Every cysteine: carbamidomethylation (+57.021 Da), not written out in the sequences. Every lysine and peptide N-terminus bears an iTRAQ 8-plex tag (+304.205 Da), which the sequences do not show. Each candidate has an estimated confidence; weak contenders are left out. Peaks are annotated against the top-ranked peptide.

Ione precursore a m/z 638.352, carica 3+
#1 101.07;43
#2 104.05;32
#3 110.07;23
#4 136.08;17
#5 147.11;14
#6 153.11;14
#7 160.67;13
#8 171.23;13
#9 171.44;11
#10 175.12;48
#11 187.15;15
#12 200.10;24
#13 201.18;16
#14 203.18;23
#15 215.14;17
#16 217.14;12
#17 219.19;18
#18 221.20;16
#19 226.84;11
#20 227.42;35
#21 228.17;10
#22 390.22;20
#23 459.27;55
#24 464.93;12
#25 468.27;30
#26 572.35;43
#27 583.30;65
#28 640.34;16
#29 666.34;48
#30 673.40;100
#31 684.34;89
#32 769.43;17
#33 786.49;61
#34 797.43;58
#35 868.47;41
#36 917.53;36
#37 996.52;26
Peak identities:
y1 +R	175.12
y4 +GNI	459.27
y5 +L	572.35
y6 +T	673.40
y7 +L	786.49
y8 +M	917.53
b1 +Y	468.27
b2 +D	583.30
b3 +T	684.34
b4 +L	797.43
b5 +A	868.47
b6 +Q	996.52
b3-H2O	666.34
a4	769.43
AQ internal	200.10
imm. Q	101.07
imm. M	104.05
imm. Y	136.08
Rank 1: YDTLAQMLTLGNIR - 0.99
PTMs: only the fixed ones
Molecular formula: C77[13C]7H141N22[15N]O25S
Bonds covered: 11 of 13
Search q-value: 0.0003

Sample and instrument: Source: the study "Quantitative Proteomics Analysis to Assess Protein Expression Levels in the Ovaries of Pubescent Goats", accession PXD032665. Material from Capra hircus was analysed. Sample details: strain: Anhui white goat; material: ovary; itraq mix: prepubertal and pubertal ovaries. Proteins were subjected to digestion with trypsin. Instrument for these spectra: Q Exactive HF.